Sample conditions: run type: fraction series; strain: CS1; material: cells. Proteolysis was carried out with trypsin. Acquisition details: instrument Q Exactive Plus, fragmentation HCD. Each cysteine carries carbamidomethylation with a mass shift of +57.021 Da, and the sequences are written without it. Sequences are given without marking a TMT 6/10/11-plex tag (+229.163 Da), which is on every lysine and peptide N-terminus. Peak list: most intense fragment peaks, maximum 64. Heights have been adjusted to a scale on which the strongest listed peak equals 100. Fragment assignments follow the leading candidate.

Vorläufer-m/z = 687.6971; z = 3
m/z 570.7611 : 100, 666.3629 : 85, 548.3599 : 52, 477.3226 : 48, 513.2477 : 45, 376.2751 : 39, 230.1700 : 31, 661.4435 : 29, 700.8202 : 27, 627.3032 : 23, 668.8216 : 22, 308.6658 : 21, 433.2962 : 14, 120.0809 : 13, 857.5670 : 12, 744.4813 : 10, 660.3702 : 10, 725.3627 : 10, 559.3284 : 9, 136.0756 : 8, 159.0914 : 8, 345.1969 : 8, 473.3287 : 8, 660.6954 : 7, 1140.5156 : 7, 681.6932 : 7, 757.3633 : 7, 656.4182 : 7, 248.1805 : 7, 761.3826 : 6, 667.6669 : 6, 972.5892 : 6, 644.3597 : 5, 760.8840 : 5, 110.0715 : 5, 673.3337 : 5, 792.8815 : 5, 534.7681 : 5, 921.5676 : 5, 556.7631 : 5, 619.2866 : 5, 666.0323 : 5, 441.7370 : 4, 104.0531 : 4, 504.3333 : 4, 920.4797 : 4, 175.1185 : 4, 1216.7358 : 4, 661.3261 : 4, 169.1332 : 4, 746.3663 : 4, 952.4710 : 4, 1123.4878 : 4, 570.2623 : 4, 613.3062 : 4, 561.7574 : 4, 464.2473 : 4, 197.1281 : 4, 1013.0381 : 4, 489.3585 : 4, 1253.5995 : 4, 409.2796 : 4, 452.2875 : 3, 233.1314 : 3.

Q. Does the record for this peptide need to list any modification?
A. Yes, this peptide carries oxidation on M9.

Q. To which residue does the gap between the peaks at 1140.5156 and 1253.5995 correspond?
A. The step is 113.0839; leucine or isoleucine (L/I) has residue mass 113.0841 and matches it.

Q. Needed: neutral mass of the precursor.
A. The expression (m/z − 1.00728) × 3 evaluates to 2060.069 Da.

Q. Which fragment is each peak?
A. 376.2751: y1+ +K, 477.3226: y2+ +T, 548.3599: y3+ +A, 661.4435: y4+ +L, 921.5676: y6+ +LM[+15.9949], 345.1969: b1+ +D, 308.6658: b3++ +RD, 513.2477: b6++ +FFD, 1140.5156: b7+ +D, 570.7611: b7++, 1253.5995: b8+ +L, 627.3032: b8++, 700.8202: b9++ +M[+15.9949], 757.3633: b10++ +L, 792.8815: b11++ +A, 744.4813: y5-CH4SO+, 857.5670: y6-CH4SO+, 972.5892: y7-CH4SO+, 746.3663: b4-NH3+, 1123.4878: b7-NH3+, 561.7574: b7-H2O++, 666.3629: prec-CH4SO+++, 681.6932: prec-H2O+++, 104.0531: imm M, 120.0809: imm F, 230.1700: whole tag

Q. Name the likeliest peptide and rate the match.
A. DRDFFDDLM[+15.9949]LATK, near certain, 99%

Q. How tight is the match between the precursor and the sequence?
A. m/z calculated: 687.6958. Resulting error: +2.0 ppm.

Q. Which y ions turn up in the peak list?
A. y1, y2, y3, y4 and y6.

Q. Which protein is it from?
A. Aminotransferase (DQK91_00465, A0A6P1ZKY0), residues 150 to 162.

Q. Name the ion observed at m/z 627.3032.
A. The ion b8++ accounts for m/z 627.3032: the first 8 residues (DRDFFDDL), charge 2+.